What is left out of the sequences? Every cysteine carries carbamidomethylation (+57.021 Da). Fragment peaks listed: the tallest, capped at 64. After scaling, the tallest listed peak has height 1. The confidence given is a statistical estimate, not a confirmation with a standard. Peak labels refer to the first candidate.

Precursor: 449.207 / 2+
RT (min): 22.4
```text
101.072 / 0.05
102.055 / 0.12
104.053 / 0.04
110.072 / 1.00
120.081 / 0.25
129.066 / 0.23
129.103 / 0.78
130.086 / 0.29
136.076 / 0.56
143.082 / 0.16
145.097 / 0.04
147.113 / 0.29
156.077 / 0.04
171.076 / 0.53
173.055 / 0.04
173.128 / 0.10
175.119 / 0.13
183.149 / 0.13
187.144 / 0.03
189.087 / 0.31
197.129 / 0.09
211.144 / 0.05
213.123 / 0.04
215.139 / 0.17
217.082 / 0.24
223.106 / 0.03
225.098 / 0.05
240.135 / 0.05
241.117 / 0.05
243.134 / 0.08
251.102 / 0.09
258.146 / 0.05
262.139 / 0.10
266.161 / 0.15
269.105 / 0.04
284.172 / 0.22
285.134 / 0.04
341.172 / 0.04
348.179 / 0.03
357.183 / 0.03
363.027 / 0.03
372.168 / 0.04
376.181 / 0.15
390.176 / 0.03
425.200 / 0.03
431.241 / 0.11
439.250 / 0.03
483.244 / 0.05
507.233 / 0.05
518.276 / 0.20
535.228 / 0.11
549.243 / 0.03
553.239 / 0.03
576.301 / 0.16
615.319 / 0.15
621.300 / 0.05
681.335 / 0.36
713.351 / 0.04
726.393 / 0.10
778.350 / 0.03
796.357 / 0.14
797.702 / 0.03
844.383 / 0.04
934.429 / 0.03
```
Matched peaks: y1 +K (147.113), y2 +H (284.172), y3 +F (431.241), y4 +S (518.276), y5 +Y (681.335), y5^2 (341.172), y6 +D (796.357), b2 +TD (217.082), y1-H2O (129.103), y1-NH3 (130.086), y2-H2O (266.161), y6-H2O (778.350), y6-NH3^2 (390.176), a2 (189.087), int(YS-CO) (223.106), int(YS) (251.102), int(FH) (285.134), int(SFH) (372.168), int(YSFH) (535.228), imm(H) (110.072), imm(F) (120.081), imm(Y) (136.076)
Proposed peptide: TDYSFHK
ID confidence: high, 99%
Mods: none | Elemental formula: C41H56N10O13 | Cleavages seen: 6 of 6 | Organism: Homo sapiens | Residues whose order the peaks leave open: none

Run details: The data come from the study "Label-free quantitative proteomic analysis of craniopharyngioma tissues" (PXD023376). The origin of the sample is Homo sapiens. Label-free proteomic comparison of the two craniopharyngioma subtypes, adamantinomatous (ACP) and papillary (PCP), using frozen tumor tissue. Six ACP and six PCP tumors were each analysed by single-run LC-MS/MS to find subtype-associated protein changes. The sample: material: tumor tissue; clinical group: papillary craniopharyngioma. The protease used was trypsin. Fragmentation by HCD; spectra measured on Q Exactive Plus.